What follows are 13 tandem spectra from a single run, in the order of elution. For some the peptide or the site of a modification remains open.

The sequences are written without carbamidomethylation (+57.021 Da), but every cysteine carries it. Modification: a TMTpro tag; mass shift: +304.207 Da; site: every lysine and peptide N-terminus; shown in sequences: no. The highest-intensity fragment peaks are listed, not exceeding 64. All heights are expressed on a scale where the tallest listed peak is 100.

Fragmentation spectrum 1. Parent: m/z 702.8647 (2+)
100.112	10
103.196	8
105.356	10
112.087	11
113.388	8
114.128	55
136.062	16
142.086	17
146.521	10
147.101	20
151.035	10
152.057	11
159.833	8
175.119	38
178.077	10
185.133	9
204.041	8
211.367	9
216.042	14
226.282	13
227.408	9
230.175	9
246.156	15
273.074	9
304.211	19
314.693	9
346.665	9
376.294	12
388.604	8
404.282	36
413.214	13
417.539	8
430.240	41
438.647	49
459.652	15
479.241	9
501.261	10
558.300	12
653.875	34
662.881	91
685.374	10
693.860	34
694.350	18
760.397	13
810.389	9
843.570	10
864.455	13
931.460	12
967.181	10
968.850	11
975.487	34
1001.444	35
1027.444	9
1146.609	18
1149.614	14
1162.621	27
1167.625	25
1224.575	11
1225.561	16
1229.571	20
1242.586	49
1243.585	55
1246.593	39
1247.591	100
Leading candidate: VIY[+79.9663]SQPSAR
Match probability: 99%
Matched peaks: 175.119 is y1+, 246.156 is y2+, 430.240 is y4+, 558.300 is y5+, 1001.444 is y8+, 404.282 is b1+, 760.397 is b3+, 975.487 is b5+, 413.214 is y4-NH3+, 653.875 is p-H3PO4++, 693.860 is p-H2O++, 694.350 is p-NH3++, 112.087 is imm(R-NH3), 216.042 is imm(Y(ph))

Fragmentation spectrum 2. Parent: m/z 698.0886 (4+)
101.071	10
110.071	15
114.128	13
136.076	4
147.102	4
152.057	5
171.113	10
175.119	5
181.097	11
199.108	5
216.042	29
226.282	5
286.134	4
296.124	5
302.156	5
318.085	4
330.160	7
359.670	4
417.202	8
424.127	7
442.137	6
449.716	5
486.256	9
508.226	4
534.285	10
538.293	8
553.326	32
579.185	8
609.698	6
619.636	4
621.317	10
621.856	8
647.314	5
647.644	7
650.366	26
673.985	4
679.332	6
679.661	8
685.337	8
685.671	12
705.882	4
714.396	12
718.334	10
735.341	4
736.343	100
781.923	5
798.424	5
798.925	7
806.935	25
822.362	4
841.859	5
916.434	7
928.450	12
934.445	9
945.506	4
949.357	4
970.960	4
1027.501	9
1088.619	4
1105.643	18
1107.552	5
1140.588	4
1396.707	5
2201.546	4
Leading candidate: NDSDPTY[+79.9663]GQQGHPNTWKR
Match probability: 99%
Matched peaks: 175.119 is y1+, 1105.643 is y6+, 553.326 is y6++, 621.856 is y7++, 650.366 is y8++, 714.396 is y9++, 806.935 is y11++, 538.293 is y11+++, 928.450 is y12++, 1027.501 is y14++, 685.337 is y14+++, 534.285 is b2+, 621.317 is b3+, 736.343 is b4+, 934.445 is b6+, 1088.619 is y6-NH3+, 705.882 is y9-NH3++, 798.424 is y11-NH3++, 718.334 is b4-H2O+, 916.434 is b6-H2O+, 171.113 is internal-PT-CO, 181.097 is internal-PT-H2O, 199.108 is internal-PT, 424.127 is internal-PTY[+79.9663]-H2O, 442.137 is internal-PTY[+79.9663], 101.071 is imm(Q), 110.071 is imm(H), 136.076 is imm(Y), 216.042 is imm(Y(ph)), 685.671 is y14+++ isotope, 798.925 is y11-NH3++ isotope

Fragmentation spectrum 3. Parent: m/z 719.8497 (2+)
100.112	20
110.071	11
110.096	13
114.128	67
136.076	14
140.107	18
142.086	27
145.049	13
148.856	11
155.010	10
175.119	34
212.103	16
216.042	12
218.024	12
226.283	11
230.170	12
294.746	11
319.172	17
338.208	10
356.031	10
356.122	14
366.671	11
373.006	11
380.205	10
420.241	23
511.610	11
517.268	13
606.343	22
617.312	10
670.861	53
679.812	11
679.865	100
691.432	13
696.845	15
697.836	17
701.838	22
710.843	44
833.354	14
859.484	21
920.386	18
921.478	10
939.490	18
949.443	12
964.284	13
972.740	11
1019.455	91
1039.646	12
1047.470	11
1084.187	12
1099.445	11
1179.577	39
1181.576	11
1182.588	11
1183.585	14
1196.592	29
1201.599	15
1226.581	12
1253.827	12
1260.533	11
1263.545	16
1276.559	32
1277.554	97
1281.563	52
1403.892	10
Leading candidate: DVSLGTY[+79.9663]GSR
Match probability: 85%
Other possibilities: DVSLGT[+79.9663]YGSR (confidence 10%)
Matched peaks (first sequence): 175.119 is y1+, 319.172 is y3+, 833.354 is y7+, 920.386 is y8+, 1019.455 is y9+, 420.241 is b1+, 606.343 is b3+, 859.484 is b6-H2O+, 670.861 is p-H3PO4++, 710.843 is p-H2O++, 136.076 is imm(Y), 216.042 is imm(Y(ph))

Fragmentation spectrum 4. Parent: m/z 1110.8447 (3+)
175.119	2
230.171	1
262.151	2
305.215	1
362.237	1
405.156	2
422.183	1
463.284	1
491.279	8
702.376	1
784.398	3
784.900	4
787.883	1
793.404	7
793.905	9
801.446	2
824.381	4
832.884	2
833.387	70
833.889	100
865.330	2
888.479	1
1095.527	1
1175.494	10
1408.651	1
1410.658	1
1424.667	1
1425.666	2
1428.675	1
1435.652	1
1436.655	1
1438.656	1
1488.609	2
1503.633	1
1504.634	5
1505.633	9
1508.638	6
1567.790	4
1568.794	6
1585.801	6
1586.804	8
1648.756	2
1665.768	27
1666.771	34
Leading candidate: CQELCCELEELQHHRQVSEEEQR
Match probability: 30%
Other possibilities: something else (confidence 70%)
Matched peaks: 175.119 is y1+, 1424.667 is y22-H2O++, 1508.638 is b9-H2O+, 1665.768 is p++, 305.215 is cleaved tag

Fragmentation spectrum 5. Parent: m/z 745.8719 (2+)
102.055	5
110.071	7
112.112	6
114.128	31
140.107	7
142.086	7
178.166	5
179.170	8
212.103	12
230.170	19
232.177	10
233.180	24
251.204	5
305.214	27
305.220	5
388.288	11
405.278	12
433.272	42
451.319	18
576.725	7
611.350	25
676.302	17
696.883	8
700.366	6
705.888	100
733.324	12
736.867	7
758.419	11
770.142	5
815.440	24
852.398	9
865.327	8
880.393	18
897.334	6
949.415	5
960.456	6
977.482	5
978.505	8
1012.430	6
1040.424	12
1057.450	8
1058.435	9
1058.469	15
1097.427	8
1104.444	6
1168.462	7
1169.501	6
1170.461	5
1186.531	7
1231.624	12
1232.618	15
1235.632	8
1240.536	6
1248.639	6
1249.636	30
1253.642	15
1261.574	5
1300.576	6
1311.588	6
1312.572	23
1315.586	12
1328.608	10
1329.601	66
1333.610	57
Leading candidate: QY[+79.9663]NLQERR
Match probability: 65%
Other possibilities: something else (confidence 35%)
Matched peaks: 815.440 is y6+, 1058.469 is y7+, 433.272 is b1+, 676.302 is b2+, 405.278 is a1+, 696.883 is p-H3PO4++, 736.867 is p-H2O++, 102.055 is imm(E), 305.214 is cleaved tag

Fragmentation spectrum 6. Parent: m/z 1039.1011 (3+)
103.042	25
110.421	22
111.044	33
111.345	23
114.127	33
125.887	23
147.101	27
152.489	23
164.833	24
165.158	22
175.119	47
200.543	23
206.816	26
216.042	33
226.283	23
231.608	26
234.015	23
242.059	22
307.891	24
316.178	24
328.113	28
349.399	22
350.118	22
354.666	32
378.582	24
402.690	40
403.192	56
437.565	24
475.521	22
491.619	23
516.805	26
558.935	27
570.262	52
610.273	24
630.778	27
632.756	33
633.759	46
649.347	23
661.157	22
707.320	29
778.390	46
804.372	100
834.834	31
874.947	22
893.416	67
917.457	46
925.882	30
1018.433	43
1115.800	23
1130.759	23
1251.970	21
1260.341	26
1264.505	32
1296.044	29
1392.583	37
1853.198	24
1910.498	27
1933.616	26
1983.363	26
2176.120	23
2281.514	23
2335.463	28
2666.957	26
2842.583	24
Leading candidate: NETEDQY[+79.9663]ALM[+15.9949]EDEDDLPHHEER
Match probability: 90%
Matched peaks: 175.119 is y1+, 570.262 is y4+, 707.320 is y5+, 804.372 is y6+, 402.690 is y6++, 917.457 is y7+, 649.347 is b3+, 778.390 is b4+, 893.416 is b5+, 1264.505 is b7+, 216.042 is imm(Y(ph))

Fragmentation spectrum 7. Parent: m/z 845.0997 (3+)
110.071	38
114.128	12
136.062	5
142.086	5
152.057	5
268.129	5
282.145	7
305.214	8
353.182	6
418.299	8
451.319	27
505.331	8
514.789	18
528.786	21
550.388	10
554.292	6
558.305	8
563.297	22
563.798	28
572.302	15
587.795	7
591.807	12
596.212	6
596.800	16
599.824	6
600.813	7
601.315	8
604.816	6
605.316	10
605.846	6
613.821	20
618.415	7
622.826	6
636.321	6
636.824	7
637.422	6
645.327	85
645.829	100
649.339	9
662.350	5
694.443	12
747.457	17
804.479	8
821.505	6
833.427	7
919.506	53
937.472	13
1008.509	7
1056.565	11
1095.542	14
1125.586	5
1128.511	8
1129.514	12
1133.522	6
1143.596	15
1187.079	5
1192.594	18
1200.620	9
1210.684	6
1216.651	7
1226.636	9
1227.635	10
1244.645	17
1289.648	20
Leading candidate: LSLEGDHSTPPSAY[+79.9663]GSVK
Match probability: 99%
Matched peaks: 451.319 is y1+, 550.388 is y2+, 637.422 is y3+, 694.443 is y4+, 937.472 is y5+, 1008.509 is y6+, 1095.542 is y7+, 1192.594 is y8+, 596.800 is y8++, 1289.648 is y9+, 645.327 is y9++, 418.299 is b1+, 505.331 is b2+, 618.415 is b3+, 747.457 is b4+, 804.479 is b5+, 919.506 is b6+, 1056.565 is b7+, 528.786 is b7++, 1143.596 is b8+, 572.302 is b8++, 1244.645 is b9+, 622.826 is b9++, 587.795 is y8-H2O++, 636.321 is y9-H2O++, 1125.586 is b8-H2O+, 563.297 is b8-H2O++, 1226.636 is b9-H2O+, 613.821 is b9-H2O++, 662.350 is b10-H2O++, 1216.651 is a9+, 282.145 is internal-PPS, 353.182 is internal-PPSA, 596.212 is internal-PPSAY[+79.9663], 110.071 is imm(H), 305.214 is cleaved tag, 563.798 is b8-H2O++ isotope, 636.824 is y9-H2O++ isotope, 645.829 is y9++ isotope, 1227.635 is b9-H2O+ isotope

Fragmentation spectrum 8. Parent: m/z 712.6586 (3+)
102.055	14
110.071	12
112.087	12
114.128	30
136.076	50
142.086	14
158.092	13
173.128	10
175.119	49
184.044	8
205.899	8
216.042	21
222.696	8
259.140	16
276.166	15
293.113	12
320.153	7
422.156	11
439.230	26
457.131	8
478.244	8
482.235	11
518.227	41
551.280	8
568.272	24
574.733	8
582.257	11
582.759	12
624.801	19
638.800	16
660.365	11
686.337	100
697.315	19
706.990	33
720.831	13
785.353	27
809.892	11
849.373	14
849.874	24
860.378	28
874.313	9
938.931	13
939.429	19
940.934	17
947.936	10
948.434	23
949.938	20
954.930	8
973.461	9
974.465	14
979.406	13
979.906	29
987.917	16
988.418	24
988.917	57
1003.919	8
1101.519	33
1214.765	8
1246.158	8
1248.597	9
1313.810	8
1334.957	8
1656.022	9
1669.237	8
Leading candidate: SREY[+79.9663]DQLYEEYTR
Match probability: 99%
Matched peaks: 175.119 is y1+, 276.166 is y2+, 439.230 is y3+, 568.272 is y4+, 697.315 is y5+, 860.378 is y6+, 973.461 is y7+, 1101.519 is y8+, 518.227 is b5++, 582.257 is b6++, 638.800 is b7++, 849.373 is b10++, 158.092 is y1-NH3+, 259.140 is y2-NH3+, 660.365 is b3-NH3+, 422.156 is internal-YEE, 102.055 is imm(E), 112.087 is imm(R-NH3), 136.076 is imm(Y), 216.042 is imm(Y(ph)), 582.759 is b6++ isotope, 849.874 is b10++ isotope

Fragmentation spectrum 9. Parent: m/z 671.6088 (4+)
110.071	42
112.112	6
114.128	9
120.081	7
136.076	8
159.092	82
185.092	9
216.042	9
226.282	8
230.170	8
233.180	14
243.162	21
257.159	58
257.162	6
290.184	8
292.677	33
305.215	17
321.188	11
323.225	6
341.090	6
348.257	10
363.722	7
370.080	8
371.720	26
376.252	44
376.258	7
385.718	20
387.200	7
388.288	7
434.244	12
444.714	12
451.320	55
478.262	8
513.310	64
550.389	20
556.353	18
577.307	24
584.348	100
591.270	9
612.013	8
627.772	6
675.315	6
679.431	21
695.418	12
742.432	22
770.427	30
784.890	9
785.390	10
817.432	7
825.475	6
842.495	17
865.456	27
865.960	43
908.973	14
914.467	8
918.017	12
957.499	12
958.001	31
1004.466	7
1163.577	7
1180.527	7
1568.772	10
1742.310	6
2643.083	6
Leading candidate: AHAWPSPY[+79.9663]KDYEVK
Match probability: 95%
Matched peaks: 451.320 is y1+, 550.389 is y2+, 679.431 is y3+, 842.495 is y4+, 695.418 is y6++, 865.456 is y8++, 577.307 is y8+++, 908.973 is y9++, 957.499 is y10++, 376.252 is b1+, 513.310 is b2+, 257.159 is b2++, 584.348 is b3+, 292.677 is b3++, 770.427 is b4+, 385.718 is b4++, 434.244 is b5++, 825.475 is y4-NH3+, 348.257 is a1+, 556.353 is a3+, 742.432 is a4+, 185.092 is internal-PS, 341.090 is internal-PY[+79.9663], 1180.527 is internal-PY[+79.9663]KDYE, 110.071 is imm(H), 136.076 is imm(Y), 159.092 is imm(W), 216.042 is imm(Y(ph)), 305.215 is cleaved tag, 865.960 is y8++ isotope

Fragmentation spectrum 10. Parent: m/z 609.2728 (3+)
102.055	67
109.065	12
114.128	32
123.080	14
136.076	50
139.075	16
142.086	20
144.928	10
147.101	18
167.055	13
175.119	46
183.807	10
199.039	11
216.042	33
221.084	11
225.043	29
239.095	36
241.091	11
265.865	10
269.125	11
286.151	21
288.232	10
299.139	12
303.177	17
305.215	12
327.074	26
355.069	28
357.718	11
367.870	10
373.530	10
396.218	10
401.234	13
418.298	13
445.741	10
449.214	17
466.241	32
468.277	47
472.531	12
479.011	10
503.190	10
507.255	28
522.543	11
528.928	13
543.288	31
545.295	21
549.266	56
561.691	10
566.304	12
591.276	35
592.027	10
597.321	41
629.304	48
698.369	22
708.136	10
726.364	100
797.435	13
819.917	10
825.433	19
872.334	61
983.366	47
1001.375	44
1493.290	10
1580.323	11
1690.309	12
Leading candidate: YEEVEY[+79.9663]YYQR
Match probability: 98%
Matched peaks: 175.119 is y1+, 303.177 is y2+, 466.241 is y3+, 629.304 is y4+, 872.334 is y5+, 1001.375 is y6+, 468.277 is b1+, 597.321 is b2+, 726.364 is b3+, 825.433 is b4+, 286.151 is y2-NH3+, 449.214 is y3-NH3+, 983.366 is y6-H2O+, 698.369 is a3+, 797.435 is a4+, 102.055 is imm(E), 136.076 is imm(Y), 216.042 is imm(Y(ph)), 305.215 is cleaved tag

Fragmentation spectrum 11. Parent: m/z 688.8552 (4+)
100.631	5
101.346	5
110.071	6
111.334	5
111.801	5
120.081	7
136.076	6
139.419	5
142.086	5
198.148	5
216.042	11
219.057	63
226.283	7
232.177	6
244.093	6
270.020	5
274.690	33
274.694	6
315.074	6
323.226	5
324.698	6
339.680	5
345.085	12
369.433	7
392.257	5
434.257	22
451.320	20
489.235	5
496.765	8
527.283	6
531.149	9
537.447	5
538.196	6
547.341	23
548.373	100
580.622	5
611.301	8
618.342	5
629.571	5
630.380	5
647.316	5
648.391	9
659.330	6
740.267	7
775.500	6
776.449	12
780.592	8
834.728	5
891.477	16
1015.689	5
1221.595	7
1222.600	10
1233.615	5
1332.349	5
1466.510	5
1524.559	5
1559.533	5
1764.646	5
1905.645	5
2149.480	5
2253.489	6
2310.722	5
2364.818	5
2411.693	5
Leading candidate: EITQDTNDITY[+79.9663]ADLNLPK
Match probability: 85%
Other possibilities: EITQDTNDIT[+79.9663]YADLNLPK (confidence 15%)
Matched peaks (first sequence): 451.320 is y1+, 548.373 is y2+, 274.690 is y2++, 775.500 is y4+, 434.257 is b1+, 547.341 is b2+, 648.391 is b3+, 776.449 is b4+, 891.477 is b5+, 1221.595 is b8+, 630.380 is b3-H2O+, 244.093 is internal-QD, 315.074 is internal-Y[+79.9663]A, 345.085 is internal-TY[+79.9663], 531.149 is internal-TY[+79.9663]AD, 136.076 is imm(Y), 216.042 is imm(Y(ph)), 1222.600 is b8+ isotope

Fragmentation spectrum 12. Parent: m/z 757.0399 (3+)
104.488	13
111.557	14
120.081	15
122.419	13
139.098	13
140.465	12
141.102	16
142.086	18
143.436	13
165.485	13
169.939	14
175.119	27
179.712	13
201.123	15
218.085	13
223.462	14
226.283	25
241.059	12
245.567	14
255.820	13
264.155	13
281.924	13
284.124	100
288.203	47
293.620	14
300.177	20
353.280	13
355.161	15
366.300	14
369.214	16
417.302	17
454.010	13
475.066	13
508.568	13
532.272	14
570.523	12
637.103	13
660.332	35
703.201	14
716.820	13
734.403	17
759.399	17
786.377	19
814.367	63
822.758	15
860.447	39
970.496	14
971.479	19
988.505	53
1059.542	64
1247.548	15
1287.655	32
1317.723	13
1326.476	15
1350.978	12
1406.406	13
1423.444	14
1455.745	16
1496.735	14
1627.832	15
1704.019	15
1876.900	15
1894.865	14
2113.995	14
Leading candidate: SSS[+79.9663]PAPADIAQTVQEDLR
Match probability: 75%
Other possibilities: SS[+79.9663]SPAPADIAQTVQEDLR (confidence 15%); S[+79.9663]SSPAPADIAQTVQEDLR (confidence 10%)
Matched peaks (first sequence): 175.119 is y1+, 288.203 is y2+, 532.272 is y4+, 660.332 is y5+, 759.399 is y6+, 860.447 is y7+, 988.505 is y8+, 1059.542 is y9+, 1287.655 is y11+, 1455.745 is y13+, 814.367 is b5+, 970.496 is y8-H2O+, 971.479 is y8-NH3+, 786.377 is a5+, 284.124 is internal-PAD, 355.161 is internal-APAD

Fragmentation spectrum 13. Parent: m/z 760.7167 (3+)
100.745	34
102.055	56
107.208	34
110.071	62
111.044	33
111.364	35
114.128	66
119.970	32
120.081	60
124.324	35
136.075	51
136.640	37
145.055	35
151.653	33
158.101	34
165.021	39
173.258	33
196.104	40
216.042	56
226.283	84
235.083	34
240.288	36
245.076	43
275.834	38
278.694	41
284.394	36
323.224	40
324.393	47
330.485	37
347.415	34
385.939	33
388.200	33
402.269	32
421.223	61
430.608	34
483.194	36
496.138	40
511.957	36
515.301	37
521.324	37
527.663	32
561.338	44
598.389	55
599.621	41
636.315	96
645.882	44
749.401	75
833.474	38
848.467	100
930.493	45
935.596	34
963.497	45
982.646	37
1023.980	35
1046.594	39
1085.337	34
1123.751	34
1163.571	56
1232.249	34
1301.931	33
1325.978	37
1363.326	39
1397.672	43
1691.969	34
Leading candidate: DTDIVDEAIYY[+79.9663]FK
Match probability: 65%
Other possibilities: DTDIVDEAIY[+79.9663]YFK (confidence 35%)
Matched peaks (first sequence): 598.389 is y2+, 636.315 is b3+, 749.401 is b4+, 848.467 is b5+, 963.497 is b6+, 1163.571 is b8+, 102.055 is imm(E), 120.081 is imm(F), 136.075 is imm(Y), 216.042 is imm(Y(ph))

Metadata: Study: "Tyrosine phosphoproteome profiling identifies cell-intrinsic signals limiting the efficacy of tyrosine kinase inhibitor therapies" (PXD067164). Taxon: Homo sapiens. Tyrosine phosphoproteome profiling of tyrosine kinase-driven non-small cell lung cancer cell lines that are tolerant or sensitive to genotype-matched kinase inhibitors (MET, ALK, EGFR), comparing basal and inhibitor-treated phosphotyrosine signaling. Each run is one TMTpro multiplex combining several cell lines and treatment conditions for one driver kinase. Urea lysis, reduction/alkylation, trypsin digestion, C18 desalting, TMTpro labelling and pooling, anti-phosphotyrosine (4G10, PT-66) immunoprecipitation plus Fe-NTA enrichment; 140-min C18 nanoLC gradient, DDA on Orbitrap Exploris 480. The digesting enzyme was trypsin. Acquisition details: instrument Orbitrap Exploris 480, fragmentation HCD.